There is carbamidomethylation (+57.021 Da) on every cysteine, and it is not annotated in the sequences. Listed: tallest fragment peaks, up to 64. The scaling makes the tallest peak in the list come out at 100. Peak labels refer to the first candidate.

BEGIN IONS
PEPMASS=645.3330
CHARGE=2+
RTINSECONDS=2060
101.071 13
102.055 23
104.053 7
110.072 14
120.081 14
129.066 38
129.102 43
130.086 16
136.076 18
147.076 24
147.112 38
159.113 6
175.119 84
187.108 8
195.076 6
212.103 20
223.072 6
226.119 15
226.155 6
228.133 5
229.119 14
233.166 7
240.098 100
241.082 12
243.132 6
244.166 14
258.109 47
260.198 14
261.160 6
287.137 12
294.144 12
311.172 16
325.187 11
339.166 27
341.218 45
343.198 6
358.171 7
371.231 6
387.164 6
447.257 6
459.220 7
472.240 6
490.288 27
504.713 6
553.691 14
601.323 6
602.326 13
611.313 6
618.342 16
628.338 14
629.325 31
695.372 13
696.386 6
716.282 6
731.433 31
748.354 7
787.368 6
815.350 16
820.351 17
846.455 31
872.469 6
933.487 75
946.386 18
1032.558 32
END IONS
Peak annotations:
| m/z | ion |
|---|---|
| 147.112 | y1 +K |
| 260.198 | y2 +L |
| 490.288 | y4 +TE |
| 618.342 | y5 +Q |
| 731.433 | y6 +L |
| 846.455 | y7 +D |
| 933.487 | y8 +S |
| 1032.558 | y9 +V |
| 258.109 | b2 +EQ |
| 129.102 | y1-H2O |
| 130.086 | y1-NH3 |
| 371.231 | y3-H2O |
| 601.323 | y5-NH3 |
| 240.098 | b2-H2O |
| 241.082 | b2-NH3 |
| 339.166 | b3-H2O |
| 102.055 | a1 |
| 159.113 | internal-VS-CO |
| 187.108 | internal-VS |
| 228.133 | internal-QV |
| 229.119 | internal-DL |
| 243.132 | internal-EL |
| 325.187 | internal-LQT-H2O |
| 343.198 | internal-LQT |
| 472.240 | internal-LQTE |
| 101.071 | Imm-Q |
Likeliest peptide: EQVSDLQTELK, probability 0.99
Mods: none
Error: +0.3 ppm
Cleavages seen: 8 of 10
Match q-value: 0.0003
Source protein: Serine/threonine-protein kinase LMTK2 (Lmtk2, Q3TYD6)
Organism: Mus musculus
Precursor neutral mass: 1288.651 Da
Order taken from the database: E1-Q2, T8-E9

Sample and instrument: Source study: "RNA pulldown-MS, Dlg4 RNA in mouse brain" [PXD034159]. Sample organism: Mus musculus. Conditions of this sample: material: brain lysate; extract: RNA pulldown eluate (biotin elution). Proteolytic enzyme: trypsin. The mass spectrometer used for acquisition was Q Exactive HF.